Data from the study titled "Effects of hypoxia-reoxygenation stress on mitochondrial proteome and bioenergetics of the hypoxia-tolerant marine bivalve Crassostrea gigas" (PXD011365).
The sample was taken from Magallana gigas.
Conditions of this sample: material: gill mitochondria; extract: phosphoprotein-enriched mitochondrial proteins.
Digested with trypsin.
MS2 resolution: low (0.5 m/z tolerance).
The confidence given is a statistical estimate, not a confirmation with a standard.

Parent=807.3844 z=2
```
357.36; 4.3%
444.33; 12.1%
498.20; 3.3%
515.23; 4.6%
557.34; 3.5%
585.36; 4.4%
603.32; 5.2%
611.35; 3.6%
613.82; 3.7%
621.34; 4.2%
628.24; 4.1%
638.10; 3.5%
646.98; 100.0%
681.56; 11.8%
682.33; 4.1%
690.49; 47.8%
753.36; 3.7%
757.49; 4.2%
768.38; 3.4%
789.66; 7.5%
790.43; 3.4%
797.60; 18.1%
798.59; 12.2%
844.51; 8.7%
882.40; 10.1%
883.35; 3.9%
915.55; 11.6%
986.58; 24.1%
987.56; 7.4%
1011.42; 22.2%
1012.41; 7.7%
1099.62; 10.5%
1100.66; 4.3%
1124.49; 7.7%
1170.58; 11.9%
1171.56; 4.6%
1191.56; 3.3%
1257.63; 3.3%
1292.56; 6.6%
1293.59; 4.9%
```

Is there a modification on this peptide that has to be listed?
No, nothing to report.

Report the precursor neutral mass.
Result 1612.754 Da; calc: (m/z − 1.00728) × 2.

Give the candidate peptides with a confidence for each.
SFSPAIENFQQMSK - firm

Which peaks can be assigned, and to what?
* 621.34 = y_5
* 768.38 = y_6
* 882.40 = y_7
* 1011.42 = y_8
* 1124.49 = y_9
* 1292.56 = y_11
* 646.98 = y_11++
* 690.49 = y_12++
* 603.32 = b_6
* 681.56 = y_12-H2O++
* 585.36 = b_6-H2O
* 883.35 = y_7 isotope
* 1012.41 = y_8 isotope
* 1293.59 = y_11 isotope

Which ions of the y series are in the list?
y5, y6, y7, y8, y9, y11 and y12.

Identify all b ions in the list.
b6.

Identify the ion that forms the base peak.
m/z 646.98 is assigned as y_11++, that is, the last 11 residues (PAIENFQQMSK), charge 2+.

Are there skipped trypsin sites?
None.